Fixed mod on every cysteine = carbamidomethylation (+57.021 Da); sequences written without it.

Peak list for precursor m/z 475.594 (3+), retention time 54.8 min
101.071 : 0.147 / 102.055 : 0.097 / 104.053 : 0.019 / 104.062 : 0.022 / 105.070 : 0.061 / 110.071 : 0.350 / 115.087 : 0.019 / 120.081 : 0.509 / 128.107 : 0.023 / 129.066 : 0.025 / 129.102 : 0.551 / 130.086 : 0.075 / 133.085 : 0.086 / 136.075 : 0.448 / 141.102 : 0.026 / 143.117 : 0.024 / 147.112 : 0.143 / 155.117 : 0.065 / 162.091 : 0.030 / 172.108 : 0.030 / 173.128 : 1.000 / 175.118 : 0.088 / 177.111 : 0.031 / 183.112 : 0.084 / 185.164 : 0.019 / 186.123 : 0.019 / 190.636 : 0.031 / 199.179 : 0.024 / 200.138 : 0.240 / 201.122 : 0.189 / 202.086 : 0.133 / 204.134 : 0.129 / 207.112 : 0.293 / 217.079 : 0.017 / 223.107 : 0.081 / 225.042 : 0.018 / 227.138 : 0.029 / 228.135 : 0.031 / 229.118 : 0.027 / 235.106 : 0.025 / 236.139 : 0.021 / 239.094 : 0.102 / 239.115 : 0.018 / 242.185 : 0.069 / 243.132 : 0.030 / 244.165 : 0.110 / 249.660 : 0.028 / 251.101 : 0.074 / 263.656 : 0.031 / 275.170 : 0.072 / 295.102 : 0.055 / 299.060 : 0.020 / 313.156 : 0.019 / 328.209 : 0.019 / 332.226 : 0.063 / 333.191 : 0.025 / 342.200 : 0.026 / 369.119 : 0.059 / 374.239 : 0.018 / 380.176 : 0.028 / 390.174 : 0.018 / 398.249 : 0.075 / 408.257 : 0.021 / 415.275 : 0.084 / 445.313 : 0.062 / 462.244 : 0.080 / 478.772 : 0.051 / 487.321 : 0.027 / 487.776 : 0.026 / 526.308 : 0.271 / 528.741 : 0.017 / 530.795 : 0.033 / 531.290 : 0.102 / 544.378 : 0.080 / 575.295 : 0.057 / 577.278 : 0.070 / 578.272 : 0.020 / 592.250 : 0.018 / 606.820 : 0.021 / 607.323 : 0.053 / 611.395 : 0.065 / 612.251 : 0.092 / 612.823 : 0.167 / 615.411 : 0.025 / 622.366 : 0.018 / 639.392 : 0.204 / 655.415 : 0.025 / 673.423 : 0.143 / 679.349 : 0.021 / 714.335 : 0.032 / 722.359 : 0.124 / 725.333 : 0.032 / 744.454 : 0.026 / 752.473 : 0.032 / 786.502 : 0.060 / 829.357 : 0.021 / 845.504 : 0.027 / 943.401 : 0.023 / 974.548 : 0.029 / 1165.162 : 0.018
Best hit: SIYSQ[+0.9840]TEKLVAGK
Match probability: 99%
Mods: deamidation on Q5
Chemical formula: C63H105N15O22
Explained intensity: 40%
Cleavages seen: 11 of 12
Protein's organism: Homo sapiens
Measured neutral mass: 1423.760 Da
Residues the ladder does not order: S1-I2
What each peak is:
102.055,imm. E
129.102,y1-18
130.086,y1-17
136.075,imm. Y
147.112,y1
173.128,a2
183.112,b2-18
186.123,y2-18
201.122,b2
204.134,y2
228.135,int(VAG)
244.165,y5^2
275.170,y3
374.239,y4
478.772,y9-18^2
487.321,y5
487.776,y9^2
531.290,y10^2
612.823,y11^2
615.411,y6
744.454,y7
845.504,y8
974.548,y9

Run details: Origin (species): Homo sapiens. Sample details: material: ejaculated spermatozoa. Proteins were digested with trypsin. Precursor fragmentation: HCD.